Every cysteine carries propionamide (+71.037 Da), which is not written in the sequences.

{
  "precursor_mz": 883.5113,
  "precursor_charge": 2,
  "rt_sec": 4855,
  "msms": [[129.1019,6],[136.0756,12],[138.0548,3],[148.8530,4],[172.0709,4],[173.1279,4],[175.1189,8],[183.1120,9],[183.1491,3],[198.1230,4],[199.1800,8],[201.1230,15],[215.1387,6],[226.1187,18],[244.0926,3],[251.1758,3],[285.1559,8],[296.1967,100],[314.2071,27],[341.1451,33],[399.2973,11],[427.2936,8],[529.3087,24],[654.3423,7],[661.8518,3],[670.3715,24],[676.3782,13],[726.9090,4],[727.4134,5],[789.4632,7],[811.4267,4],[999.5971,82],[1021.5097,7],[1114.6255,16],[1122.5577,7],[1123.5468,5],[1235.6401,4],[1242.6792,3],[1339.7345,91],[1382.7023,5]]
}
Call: VTIIPQDPILFPGSLR [confident]
Chemical formula: C83H136N20O22 | Calculated monoisotopic mass: 1765.0138 Da | Cleavages seen: 10 of 15 | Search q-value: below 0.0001 | Protein match: ATP-binding cassette sub-family C member 6 (ABCC6, G5E626) | Location: 1343-1358 | Measured neutral mass: 1765.008 Da | Residues the ladder does not order: V1-T2, P8-I9, P12-L15
Marked peaks: 173.1279 is a2; 175.1189 is y1; 183.1120 is b2-H2O; 198.1230 is internal PQ-CO; 201.1230 is b2; 215.1387 is internal TI; 226.1187 is internal PQ; 244.0926 is internal QD; 296.1967 is b3-H2O; 314.2071 is b3; 341.1451 is internal PQD; 399.2973 is a4; 427.2936 is b4; 529.3087 is y5; 661.8518 is y12-NH3(2+); 670.3715 is y12(2+); 676.3782 is y6; 726.9090 is y13(2+); 727.4134 is y13(2+) M+1; 789.4632 is y7; 999.5971 is y9; 1114.6255 is y10; 1242.6792 is y11; 1339.7345 is y12

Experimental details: The material is from Bos taurus. The sample: strain: German Holstein; material: kidney cortex and medulla; medium: total mixed ration, 15% crude protein. Enzyme: trypsin. For these measurements the instrument was Q Exactive HF.